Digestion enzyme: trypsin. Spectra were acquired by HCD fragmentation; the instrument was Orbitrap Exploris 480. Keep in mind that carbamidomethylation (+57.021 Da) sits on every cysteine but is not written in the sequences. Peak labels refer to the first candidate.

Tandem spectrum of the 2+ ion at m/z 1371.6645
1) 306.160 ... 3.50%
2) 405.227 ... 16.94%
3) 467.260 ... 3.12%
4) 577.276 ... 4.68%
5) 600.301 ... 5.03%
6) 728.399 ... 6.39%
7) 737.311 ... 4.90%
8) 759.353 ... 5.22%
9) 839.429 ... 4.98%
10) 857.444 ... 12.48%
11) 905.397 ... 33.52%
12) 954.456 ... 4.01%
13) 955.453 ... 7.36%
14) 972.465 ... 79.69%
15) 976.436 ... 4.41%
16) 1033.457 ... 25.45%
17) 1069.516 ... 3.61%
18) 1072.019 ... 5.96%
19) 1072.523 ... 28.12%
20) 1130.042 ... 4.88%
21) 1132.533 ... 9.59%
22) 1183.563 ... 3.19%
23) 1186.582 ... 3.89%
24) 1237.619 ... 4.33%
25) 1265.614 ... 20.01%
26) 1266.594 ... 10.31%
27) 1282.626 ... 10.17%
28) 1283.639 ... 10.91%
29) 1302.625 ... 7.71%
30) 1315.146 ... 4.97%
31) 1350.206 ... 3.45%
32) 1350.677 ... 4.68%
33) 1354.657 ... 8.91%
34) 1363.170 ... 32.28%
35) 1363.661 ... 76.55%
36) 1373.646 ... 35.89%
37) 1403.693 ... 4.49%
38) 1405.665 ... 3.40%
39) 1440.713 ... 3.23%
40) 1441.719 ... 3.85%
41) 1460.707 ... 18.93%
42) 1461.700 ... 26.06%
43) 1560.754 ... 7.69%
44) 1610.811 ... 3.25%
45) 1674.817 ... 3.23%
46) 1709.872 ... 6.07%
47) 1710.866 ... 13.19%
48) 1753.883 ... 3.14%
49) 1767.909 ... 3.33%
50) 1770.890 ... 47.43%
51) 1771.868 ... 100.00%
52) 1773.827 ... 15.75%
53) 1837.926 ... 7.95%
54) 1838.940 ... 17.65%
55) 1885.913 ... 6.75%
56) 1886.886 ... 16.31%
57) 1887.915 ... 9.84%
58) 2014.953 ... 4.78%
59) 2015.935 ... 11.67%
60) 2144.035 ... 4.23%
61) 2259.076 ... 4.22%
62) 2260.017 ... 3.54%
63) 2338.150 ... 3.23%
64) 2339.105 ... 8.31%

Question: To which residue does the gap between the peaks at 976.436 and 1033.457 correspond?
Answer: The step is 57.021; glycine (G) has residue mass 57.021 and matches it.

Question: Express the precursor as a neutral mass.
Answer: From (m/z − 1.00728) × 2 we get 2741.314 Da.

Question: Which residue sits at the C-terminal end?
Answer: R = arginine.

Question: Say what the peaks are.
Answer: 972.47: b9, 1363.66: precursor-NH3 2+ isotope, 1770.89: y18, 905.40: y8, 1363.17: precursor-NH3 2+, 1461.70: y15 isotope, 1033.46: y10, 1265.61: b12-NH3, 1460.71: y15, 405.23: y3, 857.44: b8, 1283.64: b12 isotope, 1282.63: b12, 1132.53: y11, 1837.93: b19, 1302.63: y13, 955.45: b9-NH3, 1885.91: y19, 728.40: b7, 1709.87: b17, 1072.02: y21 2+, 600.30: b6, 839.43: b8-H2O, 737.31: y6, 2014.95: y20, 577.28: y5, 1403.69: y14, 976.44: y9, 954.46: b9-H2O, 1441.72: b14 isotope, 1069.52: b10, 306.16: y2, 1610.81: b16, 1440.71: b14, 1183.56: b11, 467.26: b5-H2O

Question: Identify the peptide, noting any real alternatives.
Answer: NVGTLDKEDPNVGTGLVGAPACGDVMR, 99%

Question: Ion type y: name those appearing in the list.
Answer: y2, y3, y5, y6, y8, y9, y10, y11, y13, y14, y15, y18, y19, y20 and y21.

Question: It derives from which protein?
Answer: Iron-sulfur cluster assembly scaffold protein IscU (iscU, Q1D2G5), residues 16 to 42.